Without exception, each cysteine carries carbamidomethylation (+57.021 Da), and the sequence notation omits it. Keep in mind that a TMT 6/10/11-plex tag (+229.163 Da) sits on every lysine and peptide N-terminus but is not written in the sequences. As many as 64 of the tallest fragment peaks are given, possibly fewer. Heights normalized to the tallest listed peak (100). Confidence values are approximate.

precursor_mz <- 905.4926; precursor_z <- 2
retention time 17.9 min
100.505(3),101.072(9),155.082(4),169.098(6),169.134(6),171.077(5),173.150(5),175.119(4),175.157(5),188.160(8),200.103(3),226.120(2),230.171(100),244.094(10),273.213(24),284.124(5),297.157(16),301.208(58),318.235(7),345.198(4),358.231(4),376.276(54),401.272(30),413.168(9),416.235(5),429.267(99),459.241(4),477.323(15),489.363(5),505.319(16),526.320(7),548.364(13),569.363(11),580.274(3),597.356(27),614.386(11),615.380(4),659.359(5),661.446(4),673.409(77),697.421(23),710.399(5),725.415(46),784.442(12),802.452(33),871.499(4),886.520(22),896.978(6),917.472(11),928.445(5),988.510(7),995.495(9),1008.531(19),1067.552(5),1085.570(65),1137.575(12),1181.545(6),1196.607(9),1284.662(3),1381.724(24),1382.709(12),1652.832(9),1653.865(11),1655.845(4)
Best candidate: AQPAQPADEPAEK
Match confidence: high
Alternative assignments: n/a
PTMs: only the fixed ones | Formula: C73[13C]8H130N18[15N]2O26 | Share of listed intensity explained: 79% | Backbone bonds with an ion: 11 of 12 | Protein match: Proteasome subunit alpha type-1 (PSMA1, P25786)
Assignments:
230.171  tag ion
429.267  b2
673.409  y4
1085.570  y8
301.208  b1
376.276  y1
725.415  b5
802.452  y5
401.272  a2
597.356  b4
273.213  a1
1381.724  y11
697.421  a5
1008.531  b8
505.319  y2
297.157  internal QPA
784.442  y5-18
1137.575  b9
917.472  y6
569.363  a4
413.168  internal PADE
101.072  imm. Q
1196.607  y9-17
988.510  y7
526.320  b3
169.098  internal PA
896.978  p-17(2+)
284.124  internal PAD
1067.552  y8-18
459.241  y6(2+)
580.274  internal PAQPAD
200.103  internal AQ
1284.662  y10
226.120  internal QP

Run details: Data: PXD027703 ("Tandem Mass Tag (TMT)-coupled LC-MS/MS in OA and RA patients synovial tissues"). The sample is from Homo sapiens. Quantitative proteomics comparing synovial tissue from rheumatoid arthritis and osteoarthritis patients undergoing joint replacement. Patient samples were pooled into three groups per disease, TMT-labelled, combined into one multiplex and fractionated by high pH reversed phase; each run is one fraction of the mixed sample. Recorded for this sample: run type: fraction series; material: synovial tissue; mixed groups: rheumatoid arthritis pools and osteoarthritis pools; extract: high pH reversed-phase peptide fraction. The digesting enzyme was trypsin. Spectra were recorded on Q Exactive using HCD fragmentation.